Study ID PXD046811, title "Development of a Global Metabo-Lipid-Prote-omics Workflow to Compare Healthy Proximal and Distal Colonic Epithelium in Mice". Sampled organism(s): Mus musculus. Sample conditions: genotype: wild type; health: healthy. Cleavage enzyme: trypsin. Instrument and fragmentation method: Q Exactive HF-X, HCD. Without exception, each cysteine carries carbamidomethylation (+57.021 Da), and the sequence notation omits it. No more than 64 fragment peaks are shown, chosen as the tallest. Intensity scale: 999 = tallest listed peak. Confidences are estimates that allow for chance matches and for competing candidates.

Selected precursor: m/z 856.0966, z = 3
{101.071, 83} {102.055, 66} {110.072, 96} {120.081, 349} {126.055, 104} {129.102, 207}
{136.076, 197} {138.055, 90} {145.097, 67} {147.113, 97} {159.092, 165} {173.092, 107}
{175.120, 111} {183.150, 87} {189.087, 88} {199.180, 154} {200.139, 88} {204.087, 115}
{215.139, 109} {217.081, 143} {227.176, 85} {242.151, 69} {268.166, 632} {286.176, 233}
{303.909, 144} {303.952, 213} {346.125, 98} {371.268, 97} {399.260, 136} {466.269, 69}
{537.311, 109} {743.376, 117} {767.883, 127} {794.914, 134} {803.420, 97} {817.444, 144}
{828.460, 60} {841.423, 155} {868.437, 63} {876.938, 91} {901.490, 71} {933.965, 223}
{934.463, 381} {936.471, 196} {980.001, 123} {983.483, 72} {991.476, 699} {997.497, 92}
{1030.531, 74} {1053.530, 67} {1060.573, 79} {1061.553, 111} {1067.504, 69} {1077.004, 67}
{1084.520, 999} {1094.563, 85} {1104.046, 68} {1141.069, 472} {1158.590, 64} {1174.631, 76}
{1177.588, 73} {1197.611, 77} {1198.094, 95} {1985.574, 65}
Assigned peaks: 1084.520 (y18++) | 991.476 (y17++) | 268.166 (b3-H2O+) | 1141.069 (y19++) | 934.463 (y16++ M+1) | 120.081 (imm. F) | 286.176 (b3+) | 933.965 (y16++) | 159.092 (imm. W) | 841.423 (y14++) | 199.180 (internal IL-CO) | 817.444 (y7+) | 217.081 (internal SE) | 399.260 (b4+) | 767.883 (y13++) | 175.120 (y1+) | 215.139 (internal TI) | 173.092 (b2+) | 371.268 (a4+) | 997.497 (b17++) | 876.938 (y15++) | 189.087 (internal SE-CO) | 227.176 (internal IL) | 1197.611 (y20++) | 145.097 (a2+) | 102.055 (imm. E) | 868.437 (b8-NH3+)
Putative IDs:
#1 ATILWDNAFSEMDRVPFVVAER (near certain)
Formula: C116H176N30O34S | Monoisotopic mass: 2565.2686 Da | Error: -0.2 ppm | Source protein: Signal transducer and transcription activator 6 (Stat6, P52633) | Residues whose order the peaks leave open: A1-T2, S10-V15, P16-F17, V18-E21